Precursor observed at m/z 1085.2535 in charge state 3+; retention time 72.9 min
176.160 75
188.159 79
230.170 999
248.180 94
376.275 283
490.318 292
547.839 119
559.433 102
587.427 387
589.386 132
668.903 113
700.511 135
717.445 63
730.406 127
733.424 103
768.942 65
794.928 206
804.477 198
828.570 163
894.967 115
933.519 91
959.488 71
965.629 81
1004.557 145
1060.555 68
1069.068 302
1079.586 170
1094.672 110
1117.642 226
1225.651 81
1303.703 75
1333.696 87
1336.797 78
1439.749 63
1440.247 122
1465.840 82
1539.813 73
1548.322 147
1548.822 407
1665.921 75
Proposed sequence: [TMT6plex]-K[TMT6plex]LQHELEEAEERADIAESQVNK[TMT6plex], 50%; alternatively [TMT6plex]-K[TMT6plex]IQHELEEAEERADIAESQVNK[TMT6plex], 50%
Observed mass: 3252.739 Da
Peak annotations (best match): 376.275 -> y1+ +K[TMT6plex]; 490.318 -> y2+ +N; 589.386 -> y3+ +V; 717.445 -> y4+ +Q; 804.477 -> y5+ +S; 933.519 -> y6+ +E; 1004.557 -> y7+ +A; 1117.642 -> y8+ +I; 1303.703 -> y10+ +AD; 730.406 -> y11++ +R; 794.928 -> y12++ +E; 894.967 -> y14++ +AE; 959.488 -> y15++ +E; 587.427 -> b1+ +[TMT6plex]-K[TMT6plex]; 700.511 -> b2+ +L; 828.570 -> b3+ +Q; 965.629 -> b4+ +H; 1094.672 -> b5+ +E; 547.839 -> b5++; 1336.797 -> b7+ +LE; 668.903 -> b7++; 1465.840 -> b8+ +E; 733.424 -> b8++; 768.942 -> b9++ +A; 1665.921 -> b10+ +E; 1069.068 -> b14++; 1225.651 -> b17++ +IAE; 1439.749 -> b21++; 1060.555 -> b14-NH3++; 559.433 -> a1+; 1079.586 -> precursor-NH3+++; 230.170 -> tag ion; 1440.247 -> b21++ 13C

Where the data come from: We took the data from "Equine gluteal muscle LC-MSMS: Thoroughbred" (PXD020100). The sample derives from Equus caballus. The sample: strain: Thoroughbred; material: gluteus medius muscle; mixed groups: 5 RER-susceptible and 5 control horses in one TMT11 multiplex. The peptides result from digestion with trypsin. Measurements were performed with Q Exactive HF as the instrument.